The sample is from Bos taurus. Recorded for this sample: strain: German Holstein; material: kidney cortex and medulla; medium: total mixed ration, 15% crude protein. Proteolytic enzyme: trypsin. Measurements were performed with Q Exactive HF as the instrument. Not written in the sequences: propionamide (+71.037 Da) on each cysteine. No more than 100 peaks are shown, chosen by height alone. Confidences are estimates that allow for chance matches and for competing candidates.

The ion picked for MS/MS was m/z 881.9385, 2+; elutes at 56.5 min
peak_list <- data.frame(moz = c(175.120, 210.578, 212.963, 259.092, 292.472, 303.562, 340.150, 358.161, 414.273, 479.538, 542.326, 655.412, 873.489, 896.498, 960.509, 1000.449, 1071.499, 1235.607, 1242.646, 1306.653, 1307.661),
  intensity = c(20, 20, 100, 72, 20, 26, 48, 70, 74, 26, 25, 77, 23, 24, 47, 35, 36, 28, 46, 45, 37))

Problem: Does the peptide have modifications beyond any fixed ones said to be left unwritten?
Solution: Yes. Modification list: oxidation on M6 and dioxidation on W9.

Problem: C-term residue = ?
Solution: It is lysine (K).

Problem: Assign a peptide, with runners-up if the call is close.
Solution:
  EEVVAM(+15.99)QSW(+31.99)LQGPLK (prob. 0.90)

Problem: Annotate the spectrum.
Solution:
414.273 y4
542.326 y5
655.412 y6
873.489 y7
960.509 y8
1235.607 y10
1306.653 y11
259.092 b2
358.161 b3
1242.646 y11-64
340.150 b3-18
1307.661 y11 iso1

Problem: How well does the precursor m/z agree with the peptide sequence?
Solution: Computed m/z 881.9376, giving +1.0 ppm error.

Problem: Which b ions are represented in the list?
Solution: b2 and b3.